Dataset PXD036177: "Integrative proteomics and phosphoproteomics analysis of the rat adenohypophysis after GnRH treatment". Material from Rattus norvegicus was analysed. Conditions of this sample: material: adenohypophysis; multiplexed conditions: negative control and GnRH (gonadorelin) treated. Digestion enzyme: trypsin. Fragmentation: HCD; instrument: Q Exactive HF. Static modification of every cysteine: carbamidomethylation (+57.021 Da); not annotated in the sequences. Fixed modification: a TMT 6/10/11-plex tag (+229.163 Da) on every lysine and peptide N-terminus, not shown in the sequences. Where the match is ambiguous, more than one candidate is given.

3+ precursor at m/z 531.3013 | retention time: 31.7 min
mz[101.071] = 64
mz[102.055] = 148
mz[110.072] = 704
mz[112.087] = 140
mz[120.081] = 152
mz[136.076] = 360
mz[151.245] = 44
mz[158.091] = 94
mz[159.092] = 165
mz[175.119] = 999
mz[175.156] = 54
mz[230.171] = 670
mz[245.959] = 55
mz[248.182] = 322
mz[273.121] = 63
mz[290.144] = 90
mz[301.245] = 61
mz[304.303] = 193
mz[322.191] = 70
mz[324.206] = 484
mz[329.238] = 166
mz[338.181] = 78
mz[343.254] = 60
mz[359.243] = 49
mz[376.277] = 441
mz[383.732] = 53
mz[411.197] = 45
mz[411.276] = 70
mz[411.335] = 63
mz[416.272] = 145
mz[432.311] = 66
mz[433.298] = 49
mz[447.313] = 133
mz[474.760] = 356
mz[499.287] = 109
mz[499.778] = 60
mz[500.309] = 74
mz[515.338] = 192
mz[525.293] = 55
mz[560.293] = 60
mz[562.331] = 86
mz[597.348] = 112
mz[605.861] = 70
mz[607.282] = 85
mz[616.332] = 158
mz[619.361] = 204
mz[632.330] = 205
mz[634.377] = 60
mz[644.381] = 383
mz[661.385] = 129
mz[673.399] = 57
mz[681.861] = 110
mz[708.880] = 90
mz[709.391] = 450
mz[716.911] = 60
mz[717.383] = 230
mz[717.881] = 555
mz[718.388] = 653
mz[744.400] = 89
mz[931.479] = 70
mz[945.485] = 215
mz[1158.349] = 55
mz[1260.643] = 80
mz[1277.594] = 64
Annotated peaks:
y1+ +R 175.119
y2+ +D 290.144
y3++ +K 324.206
y5++ +WD 474.760
y8++ +SVE 632.330
b1+ +V 329.238
b2+ +S 416.272
b3+ +V 515.338
b4+ +E 644.381
b6+ +WD 945.485
b8++ +KD 709.391
y1-NH3+ 158.091
y2-NH3+ 273.121
y5-NH3+ 931.479
a1+ 301.245
prec-H2O+++ 525.293
imm(E) 102.055
imm(R-NH3) 112.087
imm(W) 159.092
intact tag 230.171
Match: VSVEWDKDR [0.99]
Formula: C65[13C]8H116N16[15N]2O21; Calculated mass: 1590.8772 Da; Share of listed intensity explained: 45%; Bond coverage: 7 of 8; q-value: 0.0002; Protein match: Soluble calcium-activated nucleotidase 1 (Cant1, Q8K4Y7); Protein positions: 145-153; Observed mass: 1590.882 Da